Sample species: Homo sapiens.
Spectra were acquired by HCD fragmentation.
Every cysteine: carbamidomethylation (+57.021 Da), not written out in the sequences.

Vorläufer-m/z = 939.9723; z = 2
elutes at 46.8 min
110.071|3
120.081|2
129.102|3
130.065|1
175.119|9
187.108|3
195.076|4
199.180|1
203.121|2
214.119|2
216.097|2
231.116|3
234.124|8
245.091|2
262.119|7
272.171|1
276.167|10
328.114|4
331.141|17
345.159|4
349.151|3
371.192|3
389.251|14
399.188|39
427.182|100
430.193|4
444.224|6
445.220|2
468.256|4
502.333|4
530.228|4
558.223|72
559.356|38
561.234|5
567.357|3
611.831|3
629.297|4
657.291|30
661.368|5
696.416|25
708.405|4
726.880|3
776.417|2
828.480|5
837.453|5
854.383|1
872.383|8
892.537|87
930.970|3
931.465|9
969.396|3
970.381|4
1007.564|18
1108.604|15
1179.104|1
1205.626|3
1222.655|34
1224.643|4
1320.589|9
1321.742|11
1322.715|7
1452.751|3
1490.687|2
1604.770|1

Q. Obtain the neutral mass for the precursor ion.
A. Computed: 1877.930 Da. Method: (m/z − 1.00728) × 2.

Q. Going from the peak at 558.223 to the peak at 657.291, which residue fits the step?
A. The gap equals 99.068 and corresponds to valine (V), which has a residue mass of 99.068.

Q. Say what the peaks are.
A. {"175.12": "y1", "276.17": "y2", "389.25": "y3", "502.33": "y4", "559.36": "y5", "696.42": "y6", "892.54": "y8", "1007.56": "y9", "1108.60": "y10", "1222.66": "y11", "611.83": "y11^2", "661.37": "y12^2", "1452.75": "y13", "726.88": "y13^2", "776.42": "y14^2", "328.11": "b3", "427.18": "b4", "558.22": "b5", "657.29": "b6", "872.38": "b8", "1320.59": "b12", "1490.69": "b14", "1205.63": "y11-NH3", "195.08": "b2-H2O", "969.40": "b9-H2O", "970.38": "b9-NH3", "399.19": "a4", "530.23": "a5", "629.30": "a6", "930.97": "prec-H2O^2", "931.47": "prec-NH3^2", "203.12": "internal-VM-CO", "214.12": "internal-VN", "216.10": "internal-NT", "231.12": "internal-VM", "345.16": "internal-MVN", "430.19": "internal-VNTD", "444.22": "internal-VMVN", "110.07": "immonium H"}

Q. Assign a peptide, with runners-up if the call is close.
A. (-17.03)-QTDVMVNTDPVHGLLTR
Assignment confidence: firm

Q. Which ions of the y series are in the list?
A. y1, y2, y3, y4, y5, y6, y8, y9, y10, y11, y12, y13 and y14.

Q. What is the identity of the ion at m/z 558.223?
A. The peak at m/z 558.223 is the ion b5, which here means the first 5 residues (QTDVM), charge 1+.